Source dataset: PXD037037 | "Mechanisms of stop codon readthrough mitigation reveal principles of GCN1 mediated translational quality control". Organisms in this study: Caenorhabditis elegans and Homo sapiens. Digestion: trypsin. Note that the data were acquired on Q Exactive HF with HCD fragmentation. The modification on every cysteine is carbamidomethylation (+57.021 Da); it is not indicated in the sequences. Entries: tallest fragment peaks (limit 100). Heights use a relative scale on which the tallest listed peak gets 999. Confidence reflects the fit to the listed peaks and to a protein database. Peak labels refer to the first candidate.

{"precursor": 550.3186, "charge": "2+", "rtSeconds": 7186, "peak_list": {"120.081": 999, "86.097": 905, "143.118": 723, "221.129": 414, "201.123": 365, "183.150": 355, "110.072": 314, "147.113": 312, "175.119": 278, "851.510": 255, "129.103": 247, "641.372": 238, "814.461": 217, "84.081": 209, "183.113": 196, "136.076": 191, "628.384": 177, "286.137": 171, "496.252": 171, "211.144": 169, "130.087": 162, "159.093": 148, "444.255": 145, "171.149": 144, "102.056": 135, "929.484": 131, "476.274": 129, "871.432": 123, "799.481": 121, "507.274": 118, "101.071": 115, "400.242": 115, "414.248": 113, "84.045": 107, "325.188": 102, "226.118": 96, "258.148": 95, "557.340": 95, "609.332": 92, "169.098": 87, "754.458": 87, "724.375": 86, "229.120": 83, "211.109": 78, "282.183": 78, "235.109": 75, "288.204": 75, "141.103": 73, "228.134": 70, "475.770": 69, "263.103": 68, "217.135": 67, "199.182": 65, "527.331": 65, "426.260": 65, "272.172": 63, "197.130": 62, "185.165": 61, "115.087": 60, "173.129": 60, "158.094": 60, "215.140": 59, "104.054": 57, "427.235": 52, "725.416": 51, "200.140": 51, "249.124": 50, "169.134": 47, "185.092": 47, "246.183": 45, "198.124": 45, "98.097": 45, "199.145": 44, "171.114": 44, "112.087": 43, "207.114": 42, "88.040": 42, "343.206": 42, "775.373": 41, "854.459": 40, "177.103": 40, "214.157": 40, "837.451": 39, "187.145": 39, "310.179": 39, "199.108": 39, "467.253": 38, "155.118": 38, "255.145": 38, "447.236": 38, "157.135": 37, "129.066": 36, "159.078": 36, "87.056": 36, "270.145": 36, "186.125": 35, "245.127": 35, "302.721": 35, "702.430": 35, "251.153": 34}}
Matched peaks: y1 at 175.119 | y2 at 272.172 | y3 at 343.206 | y4 at 414.248 | y5 at 527.331 | y6 at 641.372 | y7 at 754.458 | y8 at 851.510 | y8²⁺ at 426.260 | b2 at 249.124 | y1-NH3 at 158.094 | y2-NH3 at 255.145 | a2 at 221.129 | PLN internal at 325.188 | imm. L/I at 86.097 | imm. N at 87.056 | imm. R-NH3 at 112.087 | imm. F at 120.081
Peptide call: TFPLNLAAPR (almost certain)
Mass error: +3.7 ppm
Explained intensity: 31%
Backbone bonds with an ion: 8 of 9
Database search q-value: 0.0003
Organism: Caenorhabditis elegans
Neutral mass: 1098.623 Da
Residues whose order the peaks leave open: T1-F2